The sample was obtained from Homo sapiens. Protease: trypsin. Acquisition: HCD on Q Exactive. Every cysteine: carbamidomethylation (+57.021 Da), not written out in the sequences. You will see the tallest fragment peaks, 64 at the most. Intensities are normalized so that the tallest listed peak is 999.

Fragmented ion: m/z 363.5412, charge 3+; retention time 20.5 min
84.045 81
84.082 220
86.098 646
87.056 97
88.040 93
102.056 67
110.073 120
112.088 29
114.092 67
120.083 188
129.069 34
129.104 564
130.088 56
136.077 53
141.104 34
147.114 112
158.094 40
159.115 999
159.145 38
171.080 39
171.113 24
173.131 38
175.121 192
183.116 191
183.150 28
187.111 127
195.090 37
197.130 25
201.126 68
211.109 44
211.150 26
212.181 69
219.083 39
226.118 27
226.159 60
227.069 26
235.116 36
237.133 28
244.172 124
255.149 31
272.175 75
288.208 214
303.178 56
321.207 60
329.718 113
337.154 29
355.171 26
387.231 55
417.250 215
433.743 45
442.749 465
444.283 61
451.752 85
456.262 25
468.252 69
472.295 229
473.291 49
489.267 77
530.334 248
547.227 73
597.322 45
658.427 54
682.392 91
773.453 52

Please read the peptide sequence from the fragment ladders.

The neutral mass calculated from the precursor m/z 363.5412 and charge 3+ is 1087.602 Da.

y-ion ladder, read starting at the C-terminus, from H2O plus a proton (19.018):
y1 175.121: +156.103 = R
y2 288.208: +113.087 = L/I
y3 417.250: +129.042 = E
y4 530.334: +113.084 = L/I
y5 658.427: +128.093 = K
y6 773.453: +115.026 = D
Last y ion to whole peptide (MH+): 315.16 = a gap that this step does not resolve

The steps fix <315.16>DKLELR, where a mass stands for residues that they leave open. L = Leu or Ile.

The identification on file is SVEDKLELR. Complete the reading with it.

- SVE: calculated 315.143, observed 315.16
The whole peptide comes to 1087.587 Da, against 1087.602 measured.

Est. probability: 0.99
Fragment annotation:
a2: 159.115
imm. L/I: 86.098
y7-H2O^2: 442.749
y4: 530.334
imm. K-NH3: 84.082
y3: 417.250
y2: 288.208
y1: 175.121
b2: 187.111
y5^2: 329.718
imm. D: 88.040
y7^2: 451.752
imm. E-H2O: 84.045
imm. E: 102.056
y5-NH3^2: 321.207
y6^2: 387.231
y5: 658.427
y6: 773.453
y1-NH3: 158.094
imm. R-NH3: 112.088